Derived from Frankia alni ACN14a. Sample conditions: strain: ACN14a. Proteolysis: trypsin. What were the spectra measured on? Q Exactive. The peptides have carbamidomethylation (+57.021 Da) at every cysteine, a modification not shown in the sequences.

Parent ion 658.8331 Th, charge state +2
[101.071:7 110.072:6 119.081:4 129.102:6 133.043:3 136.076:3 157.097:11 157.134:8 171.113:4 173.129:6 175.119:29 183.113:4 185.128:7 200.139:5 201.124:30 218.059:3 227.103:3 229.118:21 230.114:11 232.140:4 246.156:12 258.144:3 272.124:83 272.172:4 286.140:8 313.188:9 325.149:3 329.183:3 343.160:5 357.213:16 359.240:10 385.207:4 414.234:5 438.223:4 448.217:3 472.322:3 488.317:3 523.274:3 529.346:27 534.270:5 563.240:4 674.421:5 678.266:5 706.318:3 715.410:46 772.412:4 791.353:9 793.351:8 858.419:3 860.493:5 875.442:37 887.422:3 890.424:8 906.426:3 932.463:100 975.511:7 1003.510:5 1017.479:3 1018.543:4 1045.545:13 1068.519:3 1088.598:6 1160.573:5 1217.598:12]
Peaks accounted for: y1 +R (175.119), y2 +A (246.156), y3 +L (359.240), y4 +L (472.322), y5 +G (529.346), y7 +GE (715.410), y8 +C (875.442), y8^2 (438.223), y9 +G (932.463), y10 +L (1045.545), y10^2 (523.274), y11 +D (1160.573), y12 +G (1217.598), b2 +VG (157.097), b3 +D (272.124), b4 +L (385.207), y8-NH3 (858.419), a2 (129.102), a4 (357.213), internal LG (171.113), internal DL-CO (201.124), internal GC (218.059), internal DL (229.118), internal GDL (286.140), internal GDLG (343.160), Imm-C(cam) (133.043)
Plausible peptides: {"VGDLGCGEGLLAR": "confident"}
Modifications: only the fixed ones
Formula: C54H93N17O19S
Calculated mass: 1315.6554 Da
Protein match: Small RNA 2'-O-methyltransferase (FRAAL0279, Q0RTY9)
Location: 300-312
Stretches of unproven order: G7-E8
Probably co-isolated: LAQLVLDDTDGR, 2+, precursor 658.35. Ions: b2 (185.128), y2 (232.140), b3 (313.188), y4 (448.217), y5 (563.240), y6 (678.266), y7 (791.353), y8 (890.424), y9 (1003.510)